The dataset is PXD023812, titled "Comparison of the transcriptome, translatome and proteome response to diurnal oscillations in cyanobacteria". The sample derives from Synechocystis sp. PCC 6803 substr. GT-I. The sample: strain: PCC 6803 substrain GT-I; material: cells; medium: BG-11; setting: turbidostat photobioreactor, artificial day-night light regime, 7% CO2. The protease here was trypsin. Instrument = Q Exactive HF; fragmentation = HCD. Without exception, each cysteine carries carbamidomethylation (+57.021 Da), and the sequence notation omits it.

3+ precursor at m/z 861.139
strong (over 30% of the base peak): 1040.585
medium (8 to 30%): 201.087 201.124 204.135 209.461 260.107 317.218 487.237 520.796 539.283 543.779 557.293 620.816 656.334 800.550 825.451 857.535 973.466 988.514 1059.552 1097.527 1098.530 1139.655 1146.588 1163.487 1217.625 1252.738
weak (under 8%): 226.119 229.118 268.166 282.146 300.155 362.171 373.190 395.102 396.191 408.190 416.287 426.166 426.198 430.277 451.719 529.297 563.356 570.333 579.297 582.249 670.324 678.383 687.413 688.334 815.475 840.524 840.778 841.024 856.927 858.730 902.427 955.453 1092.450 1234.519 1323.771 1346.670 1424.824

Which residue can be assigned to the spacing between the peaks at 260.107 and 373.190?
The interval measures 113.083 and matches leucine or isoleucine (L/I), residue mass 113.084.

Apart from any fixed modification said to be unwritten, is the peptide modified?
Negative.

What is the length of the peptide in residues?
25 residues.

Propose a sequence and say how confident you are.
* MQLEDTIAAIATAIVPQQGSIGVVR (prob. 0.99)

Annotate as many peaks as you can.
{"y4": 430.28, "y7": 687.41, "y8": 815.48, "y10": 1040.59, "y10++": 520.80, "y11": 1139.66, "y11++": 570.33, "y12": 1252.74, "y13": 1323.77, "y14": 1424.82, "b2": 260.11, "b3": 373.19, "b8": 902.43, "b9": 973.47, "b9-H2O": 955.45}
Probably mixed in: EVASGLMSSDDAAEASAYFDFVIGK, charge 3, m/z 860.73; its peaks: y2 204.14, b2 229.12, b3 300.16, y3 317.22, y4 416.29, b6 557.29, y5 563.36, y6 678.38, b7 688.33, y7 825.45, y8 988.51, y9 1059.55, b11 1092.45, y10 1146.59, b12 1163.49, y11 1217.63, b13 1234.52, y12 1346.67